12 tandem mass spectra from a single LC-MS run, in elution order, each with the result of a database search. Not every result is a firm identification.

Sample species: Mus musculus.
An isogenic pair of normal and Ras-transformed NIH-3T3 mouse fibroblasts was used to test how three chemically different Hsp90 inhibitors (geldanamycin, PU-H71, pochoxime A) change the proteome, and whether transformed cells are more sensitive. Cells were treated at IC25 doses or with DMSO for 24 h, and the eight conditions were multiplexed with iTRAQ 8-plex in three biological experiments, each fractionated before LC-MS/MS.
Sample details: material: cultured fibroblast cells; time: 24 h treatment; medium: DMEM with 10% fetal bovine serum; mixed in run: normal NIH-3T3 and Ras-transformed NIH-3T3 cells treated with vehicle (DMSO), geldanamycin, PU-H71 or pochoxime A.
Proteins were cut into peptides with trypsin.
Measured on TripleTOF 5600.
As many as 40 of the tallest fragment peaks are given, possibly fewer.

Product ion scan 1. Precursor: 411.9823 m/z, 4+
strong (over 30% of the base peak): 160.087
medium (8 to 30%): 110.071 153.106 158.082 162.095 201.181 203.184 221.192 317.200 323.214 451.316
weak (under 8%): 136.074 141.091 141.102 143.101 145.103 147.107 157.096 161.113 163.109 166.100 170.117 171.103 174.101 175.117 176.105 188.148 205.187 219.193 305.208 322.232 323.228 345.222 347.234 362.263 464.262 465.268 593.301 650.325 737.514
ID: [+304.2054]-K[+304.2054]EEGEAFAR - very likely
Mass error: -5.6 ppm
Backbone bonds with an ion: 5 of 8
Source protein: Ras-related protein Rab-2A (Rab2a, P53994)
Taxon: Mus musculus
Neutral mass: 1643.900 Da
Marked peaks: y1 (175.117), b1 (737.514), y6 (650.325), y5 (593.301), y4 (464.262)

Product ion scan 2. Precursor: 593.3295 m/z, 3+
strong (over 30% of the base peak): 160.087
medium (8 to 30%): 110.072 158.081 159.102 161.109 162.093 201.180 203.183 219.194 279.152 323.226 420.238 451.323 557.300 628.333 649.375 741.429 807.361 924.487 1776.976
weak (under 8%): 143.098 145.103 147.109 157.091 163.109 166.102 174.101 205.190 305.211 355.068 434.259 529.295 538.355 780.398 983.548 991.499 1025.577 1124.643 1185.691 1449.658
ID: [+304.2054]-DHALLEEQSK[+304.2054] - near certain
Mass error: -9.3 ppm
Backbone bonds with an ion: 8 of 9
Source protein: Alpha-actinin-4 (Actn4, P57780)
Taxon: Mus musculus
Neutral mass: 1776.967 Da
Marked peaks: b3 (628.333), y1 (451.323), Imm-H (110.072), b2^2+ (279.152), b1 (420.238), b4 (741.429), y5 (924.487), b2 (557.300), y3-NH3 (649.375), cleaved tag (305.211), y2 (538.355), b6 (983.548), a2 (529.295)

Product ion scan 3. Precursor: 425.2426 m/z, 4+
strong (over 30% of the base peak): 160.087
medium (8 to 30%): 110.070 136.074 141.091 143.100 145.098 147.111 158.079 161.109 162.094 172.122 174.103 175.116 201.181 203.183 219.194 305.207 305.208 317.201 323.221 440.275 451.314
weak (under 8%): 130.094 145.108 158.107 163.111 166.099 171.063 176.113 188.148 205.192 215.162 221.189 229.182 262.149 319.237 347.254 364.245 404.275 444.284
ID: [+304.2054]-YPM[+15.9949]EHGIVK[+304.2054] - toss-up
Neutral mass: 1696.941 Da
Marked peaks: Imm-H (110.070), Imm-Y (136.074), y1 (451.314), a1 (440.275)

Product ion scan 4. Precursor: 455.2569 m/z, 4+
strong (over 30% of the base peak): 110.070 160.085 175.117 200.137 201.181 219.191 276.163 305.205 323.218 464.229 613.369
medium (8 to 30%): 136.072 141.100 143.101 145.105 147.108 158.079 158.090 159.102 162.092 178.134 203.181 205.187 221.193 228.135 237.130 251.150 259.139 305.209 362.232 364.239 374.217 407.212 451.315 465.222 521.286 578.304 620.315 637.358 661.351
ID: [+304.2054]-NLLHVTDTGVGMTR - very likely
Mass error: +11.7 ppm
Backbone bonds with an ion: 5 of 13
Source protein: Endoplasmin (Hsp90b1, P08113)
Taxon: Mus musculus
Neutral mass: 1816.998 Da
Marked peaks: y4 (464.229), Imm-H (110.070), y1 (175.117), y2 (276.163), y2-NH3 (259.139), cleaved tag (305.209), y1-NH3 (158.090), y3 (407.212), y6 (620.315)

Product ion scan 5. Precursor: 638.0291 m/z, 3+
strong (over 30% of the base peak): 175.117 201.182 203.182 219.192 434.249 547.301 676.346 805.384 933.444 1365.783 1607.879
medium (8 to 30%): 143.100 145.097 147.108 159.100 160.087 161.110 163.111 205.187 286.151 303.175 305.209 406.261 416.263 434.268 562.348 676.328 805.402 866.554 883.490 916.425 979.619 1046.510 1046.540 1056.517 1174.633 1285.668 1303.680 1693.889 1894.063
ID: [+304.2054]-EK[+304.2054]LQEEMLQR - near certain
Mass error: -2.8 ppm
Backbone bonds with an ion: 9 of 9
Source protein: Vimentin (Vim, P20152)
Taxon: Mus musculus
Neutral mass: 1911.065 Da
Marked peaks: b1 (434.249), y1 (175.117), y7 (933.444), b6 (1365.783), y5 (676.346), y6 (805.384), y4 (547.301), y8 (1046.540), y2-NH3 (286.151), b2 (866.554), y7-NH3 (916.425), y3 (416.263), a1 (406.261), y2 (303.175)

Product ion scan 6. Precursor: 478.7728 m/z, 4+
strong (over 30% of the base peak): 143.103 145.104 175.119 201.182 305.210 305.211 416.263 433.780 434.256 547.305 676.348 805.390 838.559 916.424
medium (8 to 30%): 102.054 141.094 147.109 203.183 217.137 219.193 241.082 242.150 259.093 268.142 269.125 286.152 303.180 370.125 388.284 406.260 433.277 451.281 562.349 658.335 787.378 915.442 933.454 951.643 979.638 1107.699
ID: [+304.2054]-EK[+304.2054]LQEEMLQR - near certain
Mass error: -4.6 ppm
Backbone bonds with an ion: 9 of 9
Source protein: Vimentin (Vim, P20152)
Taxon: Mus musculus
Neutral mass: 1911.062 Da
Marked peaks: b1 (434.256), b2^2+ (433.780), y4 (547.305), y6 (805.390), y5 (676.348), y3 (416.263), y1 (175.119), cleaved tag (305.211), y7-NH3 (916.424), a2 (838.559), y2 (303.180), y2-NH3 (286.152), internal EE-H2O (241.082), b3 (979.638), y5-H2O (658.335), y7 (933.454), internal EE (259.093), internal LQ (242.150), a3 (951.643), y6-H2O (787.378), Imm-E (102.054), b4 (1107.699), y7-H2O (915.442), a1 (406.260)

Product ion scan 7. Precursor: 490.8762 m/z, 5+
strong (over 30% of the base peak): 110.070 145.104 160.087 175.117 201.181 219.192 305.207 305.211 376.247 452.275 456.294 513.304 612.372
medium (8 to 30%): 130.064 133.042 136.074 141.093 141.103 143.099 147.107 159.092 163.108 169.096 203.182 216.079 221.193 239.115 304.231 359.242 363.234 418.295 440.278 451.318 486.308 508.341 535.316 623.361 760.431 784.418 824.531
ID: [+304.2054]-AHVIVMAATNRPNSIDPALR - very likely
Mass error: -3.4 ppm
Backbone bonds with an ion: 8 of 19
Source protein: Transitional endoplasmic reticulum ATPase (Vcp, Q01853)
Taxon: Mus musculus
Neutral mass: 2449.345 Da
Marked peaks: b2 (513.304), y4 (456.294), Imm-H (110.070), b1 (376.247), b3 (612.372), y1 (175.117), cleaved tag (305.211), internal PA-CO (141.103), y3 (359.242), b4^2+ (363.234), internal PA (169.096), b5 (824.531)

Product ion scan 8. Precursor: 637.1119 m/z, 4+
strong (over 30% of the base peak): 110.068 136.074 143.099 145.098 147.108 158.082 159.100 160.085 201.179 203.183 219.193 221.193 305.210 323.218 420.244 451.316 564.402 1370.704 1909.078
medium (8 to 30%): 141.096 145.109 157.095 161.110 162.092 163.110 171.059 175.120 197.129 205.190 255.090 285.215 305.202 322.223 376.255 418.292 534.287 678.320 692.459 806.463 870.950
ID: [+304.2054]-DEEK[+304.2054]MELQEIQLK[+304.2054] - toss-up / [+304.2054]-DEEK[+304.2054]MEIQEIQLK[+304.2054] - toss-up
Neutral mass: 2544.418 Da
Marked peaks (best match): y1 (451.316), cleaved tag (305.210), b1 (420.244), b6 (1370.704), y2 (564.402), b3 (678.320), b9^2+ (870.950), y3 (692.459)

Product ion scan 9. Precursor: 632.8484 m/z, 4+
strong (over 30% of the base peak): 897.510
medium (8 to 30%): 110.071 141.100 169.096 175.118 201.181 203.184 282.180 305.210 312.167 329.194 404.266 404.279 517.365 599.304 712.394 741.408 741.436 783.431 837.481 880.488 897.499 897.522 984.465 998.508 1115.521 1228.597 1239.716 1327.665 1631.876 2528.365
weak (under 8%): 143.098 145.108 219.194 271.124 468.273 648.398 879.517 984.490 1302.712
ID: [+304.2054]-VLMATNRPDTLDPALMRPGR - very likely
Mass error: -1.0 ppm
Backbone bonds with an ion: 7 of 19
Source protein: 26S proteasome regulatory subunit 7 (Psmc2, P46471)
Taxon: Mus musculus
Neutral mass: 2527.364 Da
Marked peaks: y8 (897.510), b1 (404.279), b12 (1631.876), y3 (329.194), y8-NH3 (880.488), y7-NH3 (783.431), internal PA (169.096), precursor (2528.365), y3-NH3 (312.167), y6-NH3 (712.394), b2 (517.365), y5-NH3 (599.304), y1 (175.118), internal PA-CO (141.100), internal PAL (282.180), cleaved tag (305.210), b9 (1302.712), y4-NH3 (468.273), b3 (648.398)

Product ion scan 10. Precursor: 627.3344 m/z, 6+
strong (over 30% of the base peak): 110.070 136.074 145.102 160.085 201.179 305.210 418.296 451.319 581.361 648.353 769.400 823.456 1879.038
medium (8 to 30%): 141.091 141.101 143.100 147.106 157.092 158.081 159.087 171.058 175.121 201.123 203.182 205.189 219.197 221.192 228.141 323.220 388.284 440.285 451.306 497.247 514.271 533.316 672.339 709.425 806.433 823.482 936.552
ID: [+304.2054]-IYQNIQDGSLDLNAAESGVQHK[+304.2054]PSAPQGGR - very likely
Mass error: +0.8 ppm
Backbone bonds with an ion: 9 of 29
Source protein: Ras-related protein Rab-14 (Rab14, Q91V41)
Taxon: Mus musculus
Neutral mass: 3757.963 Da
Marked peaks: y8 (769.400), b1 (418.296), Imm-Y (136.074), Imm-H (110.070), b4 (823.456), b2 (581.361), y5 (514.271), y1 (175.121), b3 (709.425), b5 (936.552), y5-NH3 (497.247), internal SL (201.123), b4-NH3 (806.433), y7 (672.339)

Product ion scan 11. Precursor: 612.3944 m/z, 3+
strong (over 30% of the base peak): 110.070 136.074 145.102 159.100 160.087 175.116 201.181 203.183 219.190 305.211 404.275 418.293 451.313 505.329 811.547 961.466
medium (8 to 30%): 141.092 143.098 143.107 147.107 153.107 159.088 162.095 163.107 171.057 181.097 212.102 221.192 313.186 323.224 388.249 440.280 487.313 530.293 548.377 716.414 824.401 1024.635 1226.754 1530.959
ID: [+304.2054]-TWK[+304.2054]PTLVILR - toss-up
Neutral mass: 1834.161 Da
Marked peaks: y7 (811.547), cleaved tag (305.211), y1 (175.116), b3 (1024.635), b8-NH3 (1530.959)

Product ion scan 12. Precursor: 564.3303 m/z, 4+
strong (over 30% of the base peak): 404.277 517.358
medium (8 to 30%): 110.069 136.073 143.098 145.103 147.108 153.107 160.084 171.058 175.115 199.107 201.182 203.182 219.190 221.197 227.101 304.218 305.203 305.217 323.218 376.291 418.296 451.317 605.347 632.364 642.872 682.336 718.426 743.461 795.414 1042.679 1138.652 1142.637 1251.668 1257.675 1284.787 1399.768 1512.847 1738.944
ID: [+304.2054]-VIPELNGK[+304.2054]LTGMAFR - very likely
Mass error: -9.2 ppm
Backbone bonds with an ion: 6 of 14
Neutral mass: 2253.292 Da
Marked peaks: b1 (404.277), b2 (517.358), y6 (682.336), b4 (743.461), y9^2+ (642.872), y7 (795.414), a1 (376.291), y8-H2O^2+ (605.347)